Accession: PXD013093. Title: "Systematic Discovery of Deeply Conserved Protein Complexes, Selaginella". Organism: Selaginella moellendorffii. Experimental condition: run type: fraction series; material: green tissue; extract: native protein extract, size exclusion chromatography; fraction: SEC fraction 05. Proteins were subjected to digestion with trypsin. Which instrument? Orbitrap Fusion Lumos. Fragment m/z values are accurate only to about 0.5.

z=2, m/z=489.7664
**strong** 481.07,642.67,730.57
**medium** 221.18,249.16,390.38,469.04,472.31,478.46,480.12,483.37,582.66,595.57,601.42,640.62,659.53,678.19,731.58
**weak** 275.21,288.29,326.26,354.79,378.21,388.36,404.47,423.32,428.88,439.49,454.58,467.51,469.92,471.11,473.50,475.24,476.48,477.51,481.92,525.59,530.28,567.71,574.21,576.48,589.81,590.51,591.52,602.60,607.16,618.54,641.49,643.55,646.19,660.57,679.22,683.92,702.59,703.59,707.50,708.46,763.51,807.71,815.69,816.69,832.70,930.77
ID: TFENVLQK [0.99]
Precursor mass error: +0.1 ppm
Matched intensity: 38%
Bond coverage: 5 of 7
Precursor neutral mass: 977.518 Da
What each peak is:
- 730.57: y6
- 481.07: precursor-18^2
- 731.58: y6 13C
- 221.18: a2
- 601.42: y5
- 249.16: b2
- 591.52: b5
- 378.21: b3
- 602.60: y5 13C
- 832.70: b7
- 388.36: y3
- 475.24: b4-17
- 275.21: y2